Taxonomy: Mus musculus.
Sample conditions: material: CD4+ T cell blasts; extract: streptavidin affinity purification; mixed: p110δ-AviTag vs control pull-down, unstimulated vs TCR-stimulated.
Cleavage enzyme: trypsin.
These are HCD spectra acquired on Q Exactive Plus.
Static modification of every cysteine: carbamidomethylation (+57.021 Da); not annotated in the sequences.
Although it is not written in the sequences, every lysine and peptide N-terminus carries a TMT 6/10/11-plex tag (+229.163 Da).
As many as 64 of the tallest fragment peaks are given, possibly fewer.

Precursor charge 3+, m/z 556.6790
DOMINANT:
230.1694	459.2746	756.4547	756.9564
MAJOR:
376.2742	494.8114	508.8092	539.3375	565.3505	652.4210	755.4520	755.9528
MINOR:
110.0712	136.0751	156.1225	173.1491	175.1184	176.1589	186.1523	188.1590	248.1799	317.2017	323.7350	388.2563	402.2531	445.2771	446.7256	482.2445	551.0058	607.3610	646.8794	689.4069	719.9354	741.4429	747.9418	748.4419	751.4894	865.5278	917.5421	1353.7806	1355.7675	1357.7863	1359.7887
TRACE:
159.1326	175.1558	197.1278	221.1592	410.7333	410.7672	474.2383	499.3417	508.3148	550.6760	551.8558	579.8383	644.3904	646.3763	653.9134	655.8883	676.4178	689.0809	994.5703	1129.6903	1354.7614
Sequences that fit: {"SKENVLYK": "secure"}
Molecular formula: C68[13C]12H133N14[15N]3O20 | Calculated monoisotopic mass: 1667.0226 Da | Precursor mass error: -4.5 ppm | Order not fixed by the main ion series: none
Annotation:
376.2742 y1
539.3375 y2
652.4210 y3
751.4894 y4
865.5278 y5
994.5703 y6
676.4178 y7++
317.2017 b1
402.2531 b3++
917.5421 b4
459.2746 b4++
508.8092 b5++
1129.6903 b6
565.3505 b6++
646.8794 b7++
550.6760 precursor-H2O+++
551.0058 precursor-NH3+++
136.0751 imm. Y
230.1694 cleaved tag